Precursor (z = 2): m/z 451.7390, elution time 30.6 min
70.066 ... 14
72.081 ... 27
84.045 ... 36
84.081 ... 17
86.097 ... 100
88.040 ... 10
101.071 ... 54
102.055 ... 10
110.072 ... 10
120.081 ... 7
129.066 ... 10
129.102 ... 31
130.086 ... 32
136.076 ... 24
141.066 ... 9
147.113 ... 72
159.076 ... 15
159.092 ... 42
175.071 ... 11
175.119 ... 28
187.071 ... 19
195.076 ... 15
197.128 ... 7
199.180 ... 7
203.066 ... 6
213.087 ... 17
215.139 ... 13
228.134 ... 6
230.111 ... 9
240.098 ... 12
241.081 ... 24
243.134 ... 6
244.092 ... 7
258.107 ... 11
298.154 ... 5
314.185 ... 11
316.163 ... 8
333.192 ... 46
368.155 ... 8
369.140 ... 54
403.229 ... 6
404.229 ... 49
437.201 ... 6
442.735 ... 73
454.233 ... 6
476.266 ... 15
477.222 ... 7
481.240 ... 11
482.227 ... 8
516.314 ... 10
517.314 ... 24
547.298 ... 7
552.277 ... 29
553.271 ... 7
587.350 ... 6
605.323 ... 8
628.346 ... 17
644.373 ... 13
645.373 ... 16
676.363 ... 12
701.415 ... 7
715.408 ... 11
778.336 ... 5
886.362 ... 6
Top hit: QEQLAWK
Probability correct: 99%
Lower-ranked matches: -
Error: -2.6 ppm; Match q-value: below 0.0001; From protein: 2-methylcitrate dehydratase (Pden_1348, A1B1Q8); Residues: 18-24; Organism: Paracoccus denitrificans; Neutral mass: 901.463 Da
Interpreted peaks:
y1: 147.113
y2: 333.192
y3: 404.229
y4: 517.314
y5: 645.373
b2: 258.107
y1-H2O: 129.102
y1-NH3: 130.086
y2-NH3: 316.163
y5-NH3: 628.346
b2-H2O: 240.098
b2-NH3: 241.081
b3-H2O: 368.155
b3-NH3: 369.140
b4-H2O: 481.240
b4-NH3: 482.227
b5-H2O: 552.277
a1: 101.071
a2: 230.111
prec-H2O^2+: 442.735
immonium E-H2O: 84.045
immonium K-NH3: 84.081
immonium L/I: 86.097
immonium E: 102.055
immonium W: 159.092

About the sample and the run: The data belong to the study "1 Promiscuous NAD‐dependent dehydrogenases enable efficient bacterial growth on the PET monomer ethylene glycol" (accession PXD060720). The sample under study is from Paracoccus denitrificans SD1. Experimental condition: material: cells. Peptides were generated by digestion with trypsin. Fragment spectra were generated by HCD and measured on Orbitrap Exploris 480.